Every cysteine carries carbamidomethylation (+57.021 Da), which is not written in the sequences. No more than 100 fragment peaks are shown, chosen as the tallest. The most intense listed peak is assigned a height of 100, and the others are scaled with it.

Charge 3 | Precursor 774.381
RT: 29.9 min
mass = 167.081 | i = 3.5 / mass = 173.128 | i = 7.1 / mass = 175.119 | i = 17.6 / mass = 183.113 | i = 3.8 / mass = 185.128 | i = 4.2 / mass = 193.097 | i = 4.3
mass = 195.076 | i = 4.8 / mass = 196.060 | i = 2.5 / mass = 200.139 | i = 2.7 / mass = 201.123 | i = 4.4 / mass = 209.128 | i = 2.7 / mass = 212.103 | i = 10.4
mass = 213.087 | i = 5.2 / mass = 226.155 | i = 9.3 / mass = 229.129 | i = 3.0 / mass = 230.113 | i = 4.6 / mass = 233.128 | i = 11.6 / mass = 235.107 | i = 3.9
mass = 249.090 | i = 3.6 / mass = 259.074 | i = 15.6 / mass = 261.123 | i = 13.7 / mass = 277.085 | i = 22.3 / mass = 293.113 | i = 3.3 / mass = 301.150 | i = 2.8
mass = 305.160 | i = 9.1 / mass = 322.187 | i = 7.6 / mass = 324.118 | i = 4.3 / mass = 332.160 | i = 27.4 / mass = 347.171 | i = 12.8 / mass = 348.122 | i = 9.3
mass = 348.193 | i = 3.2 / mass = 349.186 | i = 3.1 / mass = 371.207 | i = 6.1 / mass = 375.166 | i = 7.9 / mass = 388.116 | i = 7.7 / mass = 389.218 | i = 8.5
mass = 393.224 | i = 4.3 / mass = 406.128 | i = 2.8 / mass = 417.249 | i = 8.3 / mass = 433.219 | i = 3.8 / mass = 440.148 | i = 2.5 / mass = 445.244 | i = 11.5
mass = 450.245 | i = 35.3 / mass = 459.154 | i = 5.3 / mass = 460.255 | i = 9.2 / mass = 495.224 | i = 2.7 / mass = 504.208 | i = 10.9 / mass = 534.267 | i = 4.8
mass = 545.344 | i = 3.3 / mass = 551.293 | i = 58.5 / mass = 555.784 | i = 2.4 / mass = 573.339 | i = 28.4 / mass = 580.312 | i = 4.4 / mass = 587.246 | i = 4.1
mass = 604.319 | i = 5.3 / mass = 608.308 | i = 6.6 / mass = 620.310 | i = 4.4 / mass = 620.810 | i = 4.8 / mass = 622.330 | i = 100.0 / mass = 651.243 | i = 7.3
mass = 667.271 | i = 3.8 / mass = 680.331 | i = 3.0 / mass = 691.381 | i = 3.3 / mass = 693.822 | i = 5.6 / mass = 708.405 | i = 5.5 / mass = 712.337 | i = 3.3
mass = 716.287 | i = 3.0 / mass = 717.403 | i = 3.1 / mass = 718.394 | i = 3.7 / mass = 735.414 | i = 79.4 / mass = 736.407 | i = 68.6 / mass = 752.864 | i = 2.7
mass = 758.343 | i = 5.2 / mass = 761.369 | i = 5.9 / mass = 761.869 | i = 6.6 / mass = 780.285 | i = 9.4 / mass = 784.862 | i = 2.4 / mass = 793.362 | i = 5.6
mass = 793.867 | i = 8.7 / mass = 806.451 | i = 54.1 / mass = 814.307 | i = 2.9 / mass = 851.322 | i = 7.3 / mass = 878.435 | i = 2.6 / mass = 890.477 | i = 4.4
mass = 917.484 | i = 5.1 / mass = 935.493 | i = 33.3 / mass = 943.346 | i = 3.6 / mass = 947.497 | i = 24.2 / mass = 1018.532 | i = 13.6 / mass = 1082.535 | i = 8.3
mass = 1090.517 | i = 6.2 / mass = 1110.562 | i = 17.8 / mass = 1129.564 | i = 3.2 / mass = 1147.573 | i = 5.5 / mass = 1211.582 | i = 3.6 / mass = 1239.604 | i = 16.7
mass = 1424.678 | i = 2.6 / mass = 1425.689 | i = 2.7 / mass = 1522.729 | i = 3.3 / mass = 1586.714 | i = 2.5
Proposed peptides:
1. KPYAIYPGGYEM(ox)EALATGAFR (99%)
Modifications: oxidation on M12 | Calculated mass: 2320.1198 Da | Protein's organism: Coprothermobacter proteolyticus | Measured neutral mass: 2320.121 Da
Interpreted peaks: 175.12 y1; 185.13 int(AI); 209.13 b2-NH3; 212.10 int(PGG); 226.16 b2; 230.11 int(ATG); 233.13 int(PY-CO); 235.11 int(YA); 249.09 int(EM(ox)-CO); 259.07 int(EM(ox)-H2O); 261.12 int(PY); 277.09 int(EM(ox)); 293.11 int(YE); 301.15 int(ATGA); 305.16 y2-NH3; 322.19 y2; 332.16 int(PYA); 348.12 int(M(ox)EA); 348.19 int(YAI); 371.21 b3-H2O; 375.17 int(YPGG); 388.12 int(EM(ox)E-H2O); 389.22 b3; 393.22 y3; 406.13 int(EM(ox)E); 433.22 y4-NH3; 440.15 int(YEM(ox)); 445.24 int(PYAI); 450.25 y4; 460.26 b4; 504.21 int(PGGYE); 534.27 y5-NH3; 545.34 a5; 551.29 y5; 555.78 b10²⁺; 573.34 b5; 604.32 y6-H2O; 608.31 int(PYAIY); 620.31 b11²⁺; 620.81 b11²⁺ 13C; 622.33 y6; 651.24 int(PGGYEM(ox)); 693.82 b12²⁺; 708.41 a6; 717.40 y7-H2O; 718.39 b6-H2O; 735.41 y7; 736.41 b6; 758.34 b13²⁺; 761.37 y15-CH4SO²⁺; 761.87 y15-CH4SO²⁺ 13C; 784.86 b14-H2O²⁺; 793.36 y15²⁺; 793.87 b14²⁺; 806.45 y8; 890.48 b8; 917.48 y9-H2O; 935.49 y9; 947.50 b9; 1018.53 y10-CH4SO; 1082.54 y10; 1110.56 b10; 1147.57 y11-CH4SO; 1211.58 y11; 1239.60 b11; 1424.68 y14-CH4SO; 1425.69 y14-CH4SO 13C; 1586.71 b14

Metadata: Recorded for this sample: organism: SEM1b microbial consortium (Ruminiclostridium thermocellum, Coprothermobacter proteolyticus, Methanothermobacter thermautotrophicus and others); material: cells from culture; medium: spruce cellulose medium; time: 13 h. The sample was digested using trypsin. Instrument = Q Exactive; fragmentation = HCD.